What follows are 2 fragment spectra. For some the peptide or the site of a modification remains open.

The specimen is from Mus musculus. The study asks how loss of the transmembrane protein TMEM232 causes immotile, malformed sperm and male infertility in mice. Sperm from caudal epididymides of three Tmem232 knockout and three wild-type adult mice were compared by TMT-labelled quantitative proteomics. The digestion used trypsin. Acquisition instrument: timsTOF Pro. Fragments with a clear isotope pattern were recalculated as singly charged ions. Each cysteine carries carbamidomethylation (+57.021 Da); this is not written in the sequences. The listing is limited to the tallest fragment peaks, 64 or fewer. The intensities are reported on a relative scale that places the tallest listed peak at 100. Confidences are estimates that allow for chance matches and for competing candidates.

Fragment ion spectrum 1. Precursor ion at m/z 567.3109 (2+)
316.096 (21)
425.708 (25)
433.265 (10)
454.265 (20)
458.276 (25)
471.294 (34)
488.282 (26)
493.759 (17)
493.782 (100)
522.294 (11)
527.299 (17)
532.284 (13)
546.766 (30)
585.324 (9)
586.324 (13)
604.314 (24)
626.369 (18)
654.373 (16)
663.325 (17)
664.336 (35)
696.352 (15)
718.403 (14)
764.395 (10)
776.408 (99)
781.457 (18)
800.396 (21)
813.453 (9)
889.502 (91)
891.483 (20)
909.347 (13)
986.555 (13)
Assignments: b_4 471.294, b_5 586.324, y_6 663.325, y_7 776.408, y_8 889.502
Peptide call: LMLLDLSSNK
Reliability: favoured, 80%
Runners-up: nothing close

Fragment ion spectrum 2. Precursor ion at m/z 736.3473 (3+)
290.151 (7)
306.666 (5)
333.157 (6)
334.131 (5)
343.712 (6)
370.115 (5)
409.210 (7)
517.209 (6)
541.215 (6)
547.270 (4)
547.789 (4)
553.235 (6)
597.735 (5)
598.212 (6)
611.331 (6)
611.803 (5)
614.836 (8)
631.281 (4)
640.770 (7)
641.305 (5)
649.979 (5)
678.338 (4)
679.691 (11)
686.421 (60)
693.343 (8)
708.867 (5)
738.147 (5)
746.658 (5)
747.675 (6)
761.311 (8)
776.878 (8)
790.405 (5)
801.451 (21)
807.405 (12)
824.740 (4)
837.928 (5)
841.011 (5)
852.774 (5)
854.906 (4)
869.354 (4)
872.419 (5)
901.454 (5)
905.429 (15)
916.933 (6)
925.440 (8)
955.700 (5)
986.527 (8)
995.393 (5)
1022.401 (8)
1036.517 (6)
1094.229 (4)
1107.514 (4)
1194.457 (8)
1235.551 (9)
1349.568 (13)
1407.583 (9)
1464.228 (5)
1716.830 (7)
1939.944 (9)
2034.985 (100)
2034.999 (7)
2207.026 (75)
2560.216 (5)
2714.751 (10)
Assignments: no assignments
Peptide call: unidentified